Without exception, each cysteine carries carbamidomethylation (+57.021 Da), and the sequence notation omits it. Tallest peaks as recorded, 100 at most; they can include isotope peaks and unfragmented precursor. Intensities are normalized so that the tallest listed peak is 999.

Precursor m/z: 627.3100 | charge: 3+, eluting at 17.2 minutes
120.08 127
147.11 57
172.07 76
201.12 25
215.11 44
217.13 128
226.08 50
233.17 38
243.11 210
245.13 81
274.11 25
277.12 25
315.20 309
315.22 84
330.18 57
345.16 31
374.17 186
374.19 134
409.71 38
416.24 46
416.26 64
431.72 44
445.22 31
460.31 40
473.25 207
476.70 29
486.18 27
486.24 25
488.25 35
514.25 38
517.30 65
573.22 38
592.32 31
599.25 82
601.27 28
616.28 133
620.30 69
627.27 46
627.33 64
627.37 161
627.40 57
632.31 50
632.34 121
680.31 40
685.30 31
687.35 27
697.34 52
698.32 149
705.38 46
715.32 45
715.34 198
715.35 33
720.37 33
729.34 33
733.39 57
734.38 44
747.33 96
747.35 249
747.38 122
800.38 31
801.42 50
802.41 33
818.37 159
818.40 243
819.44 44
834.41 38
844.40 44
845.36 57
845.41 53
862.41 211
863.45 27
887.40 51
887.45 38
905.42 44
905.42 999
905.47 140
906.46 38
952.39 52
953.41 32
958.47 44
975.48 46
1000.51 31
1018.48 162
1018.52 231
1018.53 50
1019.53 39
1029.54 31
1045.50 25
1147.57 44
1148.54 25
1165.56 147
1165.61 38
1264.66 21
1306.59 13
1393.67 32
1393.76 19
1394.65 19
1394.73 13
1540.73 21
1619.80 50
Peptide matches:
  NGAPFEVFLSADDTTPAK 99%
Mods: none | Chemical formula: C84H126N20O29 | Precursor mass error: +4.4 ppm | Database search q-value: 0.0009 | Measured neutral mass: 1878.908 Da | Order not fixed by the main ion series: N1-G2, P16-A17
Annotated peaks:
120.08 → imm(F)
147.11 → y1
172.07 → b2
201.12 → y2-NH3
215.11 → a3
226.08 → b3-NH3
243.11 → b3
245.13 → int(PF)
277.12 → int(FE)
315.20 → y3
374.19 → y7++
409.71 → y8++
416.26 → y4
517.30 → y5
599.25 → b6-NH3
616.28 → b6
632.34 → y6
687.35 → a7
697.34 → y13++
698.32 → b7-NH3
715.34 → b7
729.34 → y7-H2O
733.39 → int(PFEVFL)
747.35 → y7
800.38 → y8-H2O
818.40 → y8
834.41 → a8
844.40 → b8-H2O
862.41 → b8
887.40 → y9-H2O
905.42 → y9
958.47 → b9-NH3
975.48 → b9
1000.51 → y10-H2O
1018.52 → y10
1045.50 → b10-NH3
1147.57 → y11-H2O
1148.54 → y11-NH3
1165.56 → y11
1264.66 → y12
1393.67 → y13
1540.73 → y14
1619.80 → y15-H2O

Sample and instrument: The sample under study is from Pseudomonas syringae. Proteins were subjected to digestion with trypsin. MS instrument: TripleTOF 5600.